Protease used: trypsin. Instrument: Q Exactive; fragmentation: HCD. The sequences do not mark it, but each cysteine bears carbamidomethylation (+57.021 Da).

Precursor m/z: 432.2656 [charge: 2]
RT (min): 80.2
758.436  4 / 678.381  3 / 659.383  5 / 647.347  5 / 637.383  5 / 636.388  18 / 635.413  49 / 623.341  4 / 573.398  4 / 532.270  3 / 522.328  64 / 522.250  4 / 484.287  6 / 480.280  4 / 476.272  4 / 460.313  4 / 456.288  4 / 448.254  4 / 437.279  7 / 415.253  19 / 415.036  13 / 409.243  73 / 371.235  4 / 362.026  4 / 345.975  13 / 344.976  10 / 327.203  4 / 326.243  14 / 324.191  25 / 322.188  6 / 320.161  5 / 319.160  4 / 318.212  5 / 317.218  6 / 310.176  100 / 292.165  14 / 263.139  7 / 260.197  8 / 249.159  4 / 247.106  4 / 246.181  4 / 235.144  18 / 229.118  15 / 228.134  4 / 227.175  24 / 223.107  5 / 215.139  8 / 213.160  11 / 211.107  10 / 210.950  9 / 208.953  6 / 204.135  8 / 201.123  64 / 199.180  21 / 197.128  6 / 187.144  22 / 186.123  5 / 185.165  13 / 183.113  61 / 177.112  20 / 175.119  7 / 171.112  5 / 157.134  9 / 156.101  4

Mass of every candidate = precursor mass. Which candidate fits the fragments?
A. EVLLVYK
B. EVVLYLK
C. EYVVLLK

A. Matched b and y ions per candidate: 6 for A, 4 for B and 1 for C.

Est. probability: 0.95
Fragment assignments:
310.18 → y2 +YK
409.24 → y3 +V
522.33 → y4 +L
635.41 → y5 +L
318.21 → y5²⁺
229.12 → b2 +EV
292.17 → y2-H2O
211.11 → b2-H2O
324.19 → b3-H2O
437.28 → b4-H2O
201.12 → a2
185.17 → int(VL-CO)
199.18 → int(LL-CO)
213.16 → int(VL)
227.18 → int(LL)
235.14 → int(VY-CO)
263.14 → int(VY)
326.24 → int(VLL)